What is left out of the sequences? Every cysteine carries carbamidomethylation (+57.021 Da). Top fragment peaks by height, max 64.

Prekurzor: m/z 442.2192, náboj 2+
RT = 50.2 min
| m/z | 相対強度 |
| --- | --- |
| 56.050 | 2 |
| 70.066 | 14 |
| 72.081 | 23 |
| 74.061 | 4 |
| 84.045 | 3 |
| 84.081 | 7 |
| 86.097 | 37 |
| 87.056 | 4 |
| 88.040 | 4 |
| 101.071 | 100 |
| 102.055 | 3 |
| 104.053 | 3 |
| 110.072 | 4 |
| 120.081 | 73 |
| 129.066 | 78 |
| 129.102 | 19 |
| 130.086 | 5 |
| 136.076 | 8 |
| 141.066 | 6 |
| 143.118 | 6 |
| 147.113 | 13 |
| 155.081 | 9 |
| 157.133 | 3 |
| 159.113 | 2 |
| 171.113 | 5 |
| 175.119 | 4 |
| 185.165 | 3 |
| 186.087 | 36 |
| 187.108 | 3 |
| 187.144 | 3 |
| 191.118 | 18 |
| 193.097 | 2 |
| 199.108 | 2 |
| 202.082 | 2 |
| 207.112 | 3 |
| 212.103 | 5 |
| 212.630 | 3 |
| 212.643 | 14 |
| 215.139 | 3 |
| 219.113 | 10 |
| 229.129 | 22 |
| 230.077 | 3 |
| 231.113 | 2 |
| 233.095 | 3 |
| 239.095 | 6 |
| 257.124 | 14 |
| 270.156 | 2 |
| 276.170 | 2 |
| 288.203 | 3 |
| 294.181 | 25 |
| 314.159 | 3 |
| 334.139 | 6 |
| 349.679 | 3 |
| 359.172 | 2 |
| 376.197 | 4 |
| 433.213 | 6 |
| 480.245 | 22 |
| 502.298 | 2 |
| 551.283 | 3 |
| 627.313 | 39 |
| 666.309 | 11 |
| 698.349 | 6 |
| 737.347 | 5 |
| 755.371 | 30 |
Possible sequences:
  GAGAFGEFK: 0.99
Modifications: none
Molecular formula: C41H58N10O12
Calculated monoisotopic mass: 882.4236 Da
Share of listed intensity explained: 70%
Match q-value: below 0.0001
Source protein: Catalase (CNAG_00575, J9VH55)
Position in protein: 85-93
Measured neutral mass: 882.424 Da
Residues whose order the peaks leave open: G1-A2, G6-E7
Ions assigned:
immonium E-H2O 84.045
immonium K-NH3 84.081
a2 101.071
immonium E 102.055
immonium F 120.081
b2 129.066
y1-H2O 129.102
y1-NH3 130.086
y1 147.113
b3 186.087
internal AF-CO 191.118
internal AF 219.113
a4 229.129
b4 257.124
y2-H2O 276.170
y2 294.181
y5²⁺ 314.159
internal FGE 334.139
y6²⁺ 349.679
prec-H2O²⁺ 433.213
y4 480.245
y5 627.313
y6 698.349
y7 755.371

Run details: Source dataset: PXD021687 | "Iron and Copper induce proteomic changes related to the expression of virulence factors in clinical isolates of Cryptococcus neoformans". The sample derives from Cryptococcus neoformans VNI. Cells were broken by bead beating in lysis buffer and the cytoplasmic extract was cleaned on a concentrator gel. Proteins were reduced, alkylated and digested in-gel with trypsin. Label-free nanoLC-MS/MS was run on an EASY-nLC1000 with a Q Exactive HF. Conditions of this sample: strain: clinical isolate 2807 (VNI); material: cytoplasmic protein extract of yeast cells; medium: minimal medium. Digested with trypsin. Instrument used: Q Exactive HF.